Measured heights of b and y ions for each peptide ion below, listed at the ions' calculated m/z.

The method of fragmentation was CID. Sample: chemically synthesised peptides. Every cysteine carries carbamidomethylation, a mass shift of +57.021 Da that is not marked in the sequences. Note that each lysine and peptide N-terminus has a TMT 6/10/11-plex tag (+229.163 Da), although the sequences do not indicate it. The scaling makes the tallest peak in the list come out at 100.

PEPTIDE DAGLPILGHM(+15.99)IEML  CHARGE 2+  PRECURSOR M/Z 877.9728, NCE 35
345.1971/4 = b1
416.2343/2 = b2
473.2557/4 = b3
552.3242/9 = b9++
586.3398/14 = b4
625.8419/24 = b10++
652.3044/2 = y5
682.3839/19 = b11++
683.3926/5 = b5
705.8778/2 = y13++
746.9052/57 = b12++
789.3633/5 = y6
796.4766/15 = b6
812.4254/33 = b13++
846.3848/100 = y7
909.5607/12 = b7
959.4689/5 = y8
966.5822/6 = b8
1103.6411/5 = b9
1169.6057/8 = y10
1410.7484/2 = y13

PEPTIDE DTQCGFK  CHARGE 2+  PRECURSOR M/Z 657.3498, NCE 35
345.1971/69 = b1
376.2757/59 = y1
434.7310/7 = y5++
446.2448/28 = b2
485.2549/42 = y6++
523.3442/23 = y2
574.3034/45 = b3
580.3656/61 = y3
734.3340/31 = b4
740.3962/66 = y4
791.3555/20 = b5
868.4548/27 = y5
938.4240/45 = b6
969.5025/100 = y6

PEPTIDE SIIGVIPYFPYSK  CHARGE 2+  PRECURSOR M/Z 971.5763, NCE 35
317.2022/4 = b1
376.2757/2 = y1
430.2863/9 = b2
463.3078/4 = y2
543.3704/12 = b3
600.3918/19 = b4
671.8840/8 = y9++
699.4603/53 = b5
700.3948/9 = y10++
723.4238/31 = y4
812.5443/78 = b6
813.4789/16 = y12++
870.4922/10 = y5
909.5970/1 = b7
1033.5555/3 = y6
1072.6604/4 = b8
1130.6084/100 = y7
1219.7288/8 = b9
1243.6924/26 = y8
1342.7609/3 = y9
1399.7823/15 = y10
1479.8448/1 = b11
1512.8663/7 = y11
1566.8770/1 = b12
1625.9504/1 = y12

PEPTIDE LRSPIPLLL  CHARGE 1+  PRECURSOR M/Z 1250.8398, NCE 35
455.3228/7 = y4
499.3554/25 = b2
568.4069/11 = y5
586.3874/13 = b3
665.4596/4 = y6
683.4402/5 = b4
752.4916/8 = y7
796.5242/29 = b5
893.5770/4 = b6
908.5928/13 = y8
1006.6611/35 = b7
1119.7451/100 = b8

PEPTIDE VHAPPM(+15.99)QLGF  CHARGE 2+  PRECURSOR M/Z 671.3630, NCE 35
223.1077/1 = y2
329.2386/9 = b1
336.1918/1 = y3
439.7414/12 = b6++
464.2504/3 = y4
466.2975/30 = b2
503.7707/100 = b7++
537.3347/96 = b3
560.3127/99 = b8++
588.8235/60 = b9++
611.2858/3 = y5
634.3874/5 = b4
708.3385/4 = y6
805.3913/64 = y7
876.4284/15 = y8
878.4756/13 = b6
1006.5342/4 = b7
1013.4873/2 = y9

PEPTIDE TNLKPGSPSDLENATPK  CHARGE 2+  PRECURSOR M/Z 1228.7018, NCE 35
376.2757/4 = y1
445.2608/2 = b2
473.3285/45 = y2
558.3448/5 = b3
574.3762/8 = y3
627.3845/1 = b8++
645.4133/4 = y4
728.4140/4 = b10++
759.4562/10 = y5
849.4774/2 = b12++
888.4988/8 = y6
906.4988/3 = b13++
915.6028/100 = b4
942.0174/7 = b14++
950.0330/7 = y14++
992.5412/5 = b15++
1001.5829/38 = y7
1006.5751/2 = y15++
1012.6555/1 = b5
1041.0676/2 = b16++
1063.5966/7 = y16++
1069.6770/6 = b6
1116.6099/3 = y8
1156.7090/16 = b7
1203.6418/3 = y9
1300.6946/18 = y10
1340.7938/4 = b9
1387.7267/4 = y11
1444.7480/4 = y12
1455.8208/43 = b10
1541.8009/85 = y13
1568.9048/4 = b11
1697.9474/14 = b12
1811.9904/6 = b13
1883.0275/12 = b14
1899.0587/4 = y14
1984.0752/35 = b15

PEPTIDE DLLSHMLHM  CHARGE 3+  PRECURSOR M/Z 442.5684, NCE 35
150.0583/13 = y1
287.1172/10 = y2
334.6540/37 = y5++
345.1971/23 = b1
378.1700/57 = y6++
398.2318/48 = b5++
400.2013/19 = y3
434.7120/3 = y7++
458.2812/29 = b2
463.7520/55 = b6++
491.2541/34 = y8++
520.2940/56 = b7++
531.2418/28 = y4
571.3653/33 = b3
588.8235/100 = b8++
658.3973/37 = b4
668.3007/16 = y5
755.3327/15 = y6
795.4562/6 = b5
926.4967/2 = b6
1039.5808/20 = b7

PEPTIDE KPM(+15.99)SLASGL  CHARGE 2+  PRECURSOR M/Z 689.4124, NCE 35
460.2766/9 = y5
516.3198/57 = b5++
551.8384/100 = b6++
587.4281/87 = b1
595.3544/52 = b7++
623.8651/39 = b8++
791.3968/35 = y8
1031.6323/4 = b5

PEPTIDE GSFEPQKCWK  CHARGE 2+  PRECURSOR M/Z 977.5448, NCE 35
287.1917/1 = b1
374.2237/6 = b2
376.2757/9 = y1
521.2921/12 = b3
562.3550/8 = y2
604.3547/1 = y5++
616.8556/3 = b7++
650.3347/58 = b4
652.8811/58 = y6++
696.8709/6 = b8++
717.4024/6 = y7++
722.3857/18 = y3
747.3875/2 = b5
789.9106/9 = b9++
790.9366/6 = y8++
834.4526/8 = y9++
875.4460/9 = b6
1079.6436/13 = y4
1207.7021/2 = y5
1232.7040/13 = b7
1304.7549/100 = y6
1392.7346/5 = b8
1433.7975/9 = y7
1578.8140/9 = b9
1580.8660/5 = y8
1667.8979/4 = y9

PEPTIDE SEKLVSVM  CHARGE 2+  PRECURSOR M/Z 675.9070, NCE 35
317.2022/2 = b1
336.1588/1 = y3
446.2448/6 = b2
458.7970/38 = b4++
508.3312/79 = b5++
517.8095/1 = y7++
551.8472/100 = b6++
601.3815/53 = b7++
803.5027/3 = b3
905.5692/8 = y6
916.5868/4 = b4
1015.6552/5 = b5
1034.6117/3 = y7
1102.6873/2 = b6